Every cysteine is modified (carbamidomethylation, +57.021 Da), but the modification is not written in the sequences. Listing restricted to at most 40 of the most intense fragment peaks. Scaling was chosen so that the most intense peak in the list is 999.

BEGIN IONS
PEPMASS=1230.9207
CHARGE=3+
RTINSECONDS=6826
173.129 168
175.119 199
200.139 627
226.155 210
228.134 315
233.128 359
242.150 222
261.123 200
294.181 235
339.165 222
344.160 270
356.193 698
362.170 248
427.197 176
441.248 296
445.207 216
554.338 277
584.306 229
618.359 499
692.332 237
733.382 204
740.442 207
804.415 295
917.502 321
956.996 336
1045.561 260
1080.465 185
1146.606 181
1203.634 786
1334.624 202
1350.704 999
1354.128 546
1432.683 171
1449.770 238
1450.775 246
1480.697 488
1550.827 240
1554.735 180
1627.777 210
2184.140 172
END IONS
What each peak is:
mz,ion
294.18,y2 +FK
441.25,y3 +F
554.34,y4 +L
1627.78,y14
1354.13,y24++
1480.70,y27++ +PGV
228.13,b2 +NI
356.19,b3 +Q
584.31,b5 +LD
339.17,b3-NH3
200.14,a2
242.15,internal AAV
Shortlist:
1. NIQLDFPGVPSHLDAAVECPKGECNSDSVLFFK	90%
Modifications: only the fixed ones
Elemental formula: C163H248N42O52S2
Share of listed intensity explained: 35%
Cleavages seen: 9 of 32
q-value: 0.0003
Protein's organism: Salmo salar
Neutral mass: 3689.740 Da
Order taken from the database: N1-I2, L4-D5, P7-V9, P10-C19, P20-V29, F32-K33

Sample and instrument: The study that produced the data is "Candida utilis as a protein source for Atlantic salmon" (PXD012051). Sample source (organism): Salmo salar. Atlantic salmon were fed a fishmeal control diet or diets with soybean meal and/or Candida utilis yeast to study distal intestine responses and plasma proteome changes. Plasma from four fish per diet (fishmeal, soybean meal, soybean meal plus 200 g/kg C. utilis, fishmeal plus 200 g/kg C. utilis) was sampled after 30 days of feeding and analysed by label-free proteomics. Sample details: material: blood plasma. The protein sample was treated with trypsin for digestion. Mass spectrometer: Q Exactive.